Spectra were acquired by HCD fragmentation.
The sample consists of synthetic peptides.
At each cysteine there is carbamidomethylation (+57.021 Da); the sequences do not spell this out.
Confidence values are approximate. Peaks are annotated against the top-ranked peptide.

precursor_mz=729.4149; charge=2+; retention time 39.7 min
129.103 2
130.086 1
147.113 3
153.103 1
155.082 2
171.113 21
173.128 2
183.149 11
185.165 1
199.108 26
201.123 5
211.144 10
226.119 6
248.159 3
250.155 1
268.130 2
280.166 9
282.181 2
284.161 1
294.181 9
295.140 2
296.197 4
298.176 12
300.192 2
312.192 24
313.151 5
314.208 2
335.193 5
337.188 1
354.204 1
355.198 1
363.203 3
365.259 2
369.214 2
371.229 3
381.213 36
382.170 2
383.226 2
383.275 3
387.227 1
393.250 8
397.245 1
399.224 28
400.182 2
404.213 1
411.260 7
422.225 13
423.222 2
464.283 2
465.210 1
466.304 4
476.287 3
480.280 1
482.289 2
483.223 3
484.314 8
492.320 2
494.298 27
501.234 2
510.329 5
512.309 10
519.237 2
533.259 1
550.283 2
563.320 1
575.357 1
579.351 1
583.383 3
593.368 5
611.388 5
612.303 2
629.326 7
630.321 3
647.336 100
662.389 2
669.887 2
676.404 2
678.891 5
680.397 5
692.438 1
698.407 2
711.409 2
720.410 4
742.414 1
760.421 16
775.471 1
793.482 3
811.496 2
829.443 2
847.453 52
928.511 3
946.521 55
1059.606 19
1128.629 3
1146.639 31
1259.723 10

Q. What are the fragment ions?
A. [(147.113, "y1 +K"), (248.159, "y2 +T"), (335.193, "y3 +S"), (422.225, "y4 +S"), (550.283, "y5 +Q"), (647.336, "y6 +P"), (760.421, "y7 +L"), (847.453, "y8 +S"), (946.521, "y9 +V"), (1059.606, "y10 +I"), (1146.639, "y11 +S"), (1259.723, "y12 +L"), (678.891, "y13 2+ +P"), (199.108, "b2 +TP"), (312.192, "b3 +L"), (399.224, "b4 +S"), (512.309, "b5 +I"), (698.407, "b7 +VS"), (811.496, "b8 +L"), (129.103, "y1-H2O"), (130.086, "y1-NH3"), (404.213, "y4-H2O"), (533.259, "y5-NH3"), (629.326, "y6-H2O"), (742.414, "y7-H2O"), (829.443, "y8-H2O"), (928.511, "y9-H2O"), (1128.629, "y11-H2O"), (669.887, "y13-H2O 2+"), (294.181, "b3-H2O"), (381.213, "b4-H2O"), (494.298, "b5-H2O"), (593.368, "b6-H2O"), (680.397, "b7-H2O"), (793.482, "b8-H2O"), (171.113, "a2"), (371.229, "a4"), (484.314, "a5"), (720.410, "parent-H2O 2+"), (173.128, "LS-CO internal"), (183.149, "PL-CO internal"), (201.123, "LS internal"), (211.144, "PL internal"), (226.119, "PQ internal"), (280.166, "PLS-H2O internal"), (282.181, "SIV-H2O internal"), (295.140, "PQS-H2O internal"), (296.197, "LSI-H2O internal"), (298.176, "PLS internal"), (300.192, "SIV internal"), (313.151, "PQS internal"), (314.208, "LSI internal"), (387.227, "SIVS internal"), (397.245, "VSLP internal"), (400.182, "PQSS internal"), (411.260, "PLSI internal"), (501.234, "PQSST internal"), (510.329, "PLSIV internal")]

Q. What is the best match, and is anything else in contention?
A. TPLSIVSLPQSSTK - almost certain, 99%

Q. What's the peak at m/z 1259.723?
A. The signal at m/z 1259.723 corresponds to y12, namely the last 12 residues (LSIVSLPQSSTK), charge 1+.

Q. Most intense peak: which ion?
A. m/z 647.336 is due to y6, that is, the last 6 residues (PQSSTK), charge 1+.

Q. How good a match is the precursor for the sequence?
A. m/z calculated: 729.4141. Resulting error: +1.1 ppm.